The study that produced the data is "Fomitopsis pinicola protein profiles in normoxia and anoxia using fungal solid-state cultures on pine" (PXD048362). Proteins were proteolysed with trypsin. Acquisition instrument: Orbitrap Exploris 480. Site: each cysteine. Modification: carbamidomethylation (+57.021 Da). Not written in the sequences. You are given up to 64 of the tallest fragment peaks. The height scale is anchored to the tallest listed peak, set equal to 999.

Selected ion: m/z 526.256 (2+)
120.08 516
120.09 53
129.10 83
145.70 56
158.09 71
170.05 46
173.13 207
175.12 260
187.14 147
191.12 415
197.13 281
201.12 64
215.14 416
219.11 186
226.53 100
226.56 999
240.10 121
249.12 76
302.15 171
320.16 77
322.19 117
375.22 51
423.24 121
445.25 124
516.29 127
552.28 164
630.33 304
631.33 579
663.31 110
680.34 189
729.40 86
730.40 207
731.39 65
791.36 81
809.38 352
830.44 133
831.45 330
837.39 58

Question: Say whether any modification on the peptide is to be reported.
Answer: No, there is none to report.

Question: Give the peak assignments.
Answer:
ion	m/z
imm F	120.08
a2	215.14
y6	809.38
y1	175.12
y5	680.34
y4	552.28
y3	423.24
y2	322.19
y5-NH3	663.31
y6-H2O	791.36
y1-NH3	158.09

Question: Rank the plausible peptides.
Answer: EIEQETFR 0.99
Likely co-fragmented peptide: AFTVNAAQAR, charge 2, m/z 524.78; its peaks: b2 219.11, b3 320.16, y4 445.25, y5 516.29, y6 630.33, y7 729.40, y8 830.44